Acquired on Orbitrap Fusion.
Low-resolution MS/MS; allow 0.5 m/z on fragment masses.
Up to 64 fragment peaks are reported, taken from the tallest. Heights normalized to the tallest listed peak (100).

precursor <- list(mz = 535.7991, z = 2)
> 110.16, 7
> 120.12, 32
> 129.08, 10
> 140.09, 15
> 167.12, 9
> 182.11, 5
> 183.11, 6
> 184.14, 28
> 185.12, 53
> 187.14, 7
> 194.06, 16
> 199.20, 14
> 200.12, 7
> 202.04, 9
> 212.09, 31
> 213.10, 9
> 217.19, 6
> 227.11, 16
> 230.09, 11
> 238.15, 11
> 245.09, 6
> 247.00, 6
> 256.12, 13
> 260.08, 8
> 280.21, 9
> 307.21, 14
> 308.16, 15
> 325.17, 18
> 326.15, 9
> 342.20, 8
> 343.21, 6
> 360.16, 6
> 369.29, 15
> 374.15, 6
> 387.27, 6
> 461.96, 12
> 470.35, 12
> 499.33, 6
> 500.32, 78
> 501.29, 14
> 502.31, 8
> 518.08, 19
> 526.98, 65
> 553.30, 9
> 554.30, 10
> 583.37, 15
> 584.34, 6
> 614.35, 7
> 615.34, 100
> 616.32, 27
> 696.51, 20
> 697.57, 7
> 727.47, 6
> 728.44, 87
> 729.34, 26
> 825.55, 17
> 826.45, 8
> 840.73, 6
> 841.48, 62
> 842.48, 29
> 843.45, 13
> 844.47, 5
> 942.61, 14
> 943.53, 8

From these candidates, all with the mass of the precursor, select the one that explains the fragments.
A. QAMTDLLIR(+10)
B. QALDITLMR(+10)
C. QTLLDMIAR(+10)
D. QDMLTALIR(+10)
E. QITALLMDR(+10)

Which one? C, QTLLDMIAR(+10). The number of matched b and y ions is 3 for A, 3 for B, 11 for C, 4 for D and 5 for E.

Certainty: 0.99
Fragment assignments:
615.34 → y_5
728.44 → y_6
500.32 → y_4
526.98 → precursor-H2O++
841.48 → y_7
185.12 → y_1
212.09 → b_2-H2O
842.48 → y_7 M+1
616.32 → y_5 M+1
729.34 → y_6 M+1
325.17 → b_3-H2O
308.16 → y_5++
369.29 → y_3
501.29 → y_4 M+1
942.61 → y_8
256.12 → y_2
238.15 → y_2-H2O
230.09 → b_2
554.30 → b_5-NH3
167.12 → y_1-H2O
553.30 → b_5-H2O
943.53 → y_8 M+1
343.21 → b_3